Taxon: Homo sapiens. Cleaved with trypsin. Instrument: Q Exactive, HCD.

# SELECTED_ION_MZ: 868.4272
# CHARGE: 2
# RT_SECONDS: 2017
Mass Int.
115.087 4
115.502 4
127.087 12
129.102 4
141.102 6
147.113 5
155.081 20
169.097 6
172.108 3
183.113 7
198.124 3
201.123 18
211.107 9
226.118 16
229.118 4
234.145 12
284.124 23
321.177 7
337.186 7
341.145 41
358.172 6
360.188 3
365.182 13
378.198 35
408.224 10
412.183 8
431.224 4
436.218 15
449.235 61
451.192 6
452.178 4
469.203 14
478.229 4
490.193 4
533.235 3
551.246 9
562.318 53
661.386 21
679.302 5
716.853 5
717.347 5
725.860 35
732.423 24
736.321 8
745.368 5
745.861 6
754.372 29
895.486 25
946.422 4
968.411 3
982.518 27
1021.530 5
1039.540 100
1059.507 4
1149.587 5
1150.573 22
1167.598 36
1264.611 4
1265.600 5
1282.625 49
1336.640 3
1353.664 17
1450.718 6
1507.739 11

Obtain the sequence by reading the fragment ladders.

The precursor is at m/z 868.4272, its charge is 2+, and its neutral mass is 1734.840 Da.

Series: y; read from: C-terminus; start: water plus a proton (19.018):
y1 147.113: +128.095 = K
y2 234.145: +87.032 = S
y3 321.177: +87.032 = S
y4 378.198: +57.021 = G
y5 449.235: +71.037 = A
y6 562.318: +113.083 = L/I
y7 661.386: +99.068 = V
y8 732.423: +71.037 = A
y9 895.486: +163.063 = Y
y10 982.518: +87.032 = S
y11 1039.540: +57.022 = G
y12 1167.598: +128.058 = Q
y13 1282.625: +115.027 = D
y14 1353.664: +71.039 = A
y15 1450.718: +97.054 = P
y16 1507.739: +57.021 = G
From the end of the y ladder to the whole peptide (MH+): 228.11 = tentatively D + L/I, or E + V, or M + P, order unknown

That gives [gap 228.11]GPADQGSYAVLAGSSK; these steps do not settle the rest. Any L could be I.

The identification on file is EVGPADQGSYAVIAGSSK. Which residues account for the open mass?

- EV: calculated 228.111, observed 228.11
Whole peptide: calculated 1734.842 Da, measured 1734.840.

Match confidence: high, 99%
Peak annotations: y(11) (1039.540), y(5) (449.235), y(6) (562.318), y(13) (1282.625), int. GPAD (341.145), y(12) (1167.598), y(4) (378.198), y(15)++ (725.860), y(16)++ (754.372), y(10) (982.518), y(9) (895.486), y(8) (732.423), int. PAD (284.124), y(12)-NH3 (1150.573), y(7) (661.386), int. GP (155.081), a(2) (201.123), y(14) (1353.664), int. GPA (226.118), b(5)-H2O (436.218), int. PADQG (469.203), b(4)-H2O (365.182), int. GP-CO (127.087), y(2) (234.145), y(16) (1507.739), b(2)-H2O (211.107), b(6)-H2O (551.246), int. PADQ (412.183), b(8)-H2O (736.321), y(3) (321.177), int. PA-CO (141.102), int. PA (169.097), y(15) (1450.718), y(16)-NH3++ (745.861), y(1) (147.113), y(16)-H2O++ (745.368), y(13)-NH3 (1265.600), y(15)-NH3++ (717.347), y(15)-H2O++ (716.853), y(12)-H2O (1149.587), b(7)-H2O (679.302), y(11)-H2O (1021.530), y(13)-H2O (1264.611), b(2) (229.118), y(5)-H2O (431.224), y(1)-H2O (129.102), y(14)-NH3 (1336.640), y(4)-H2O (360.188)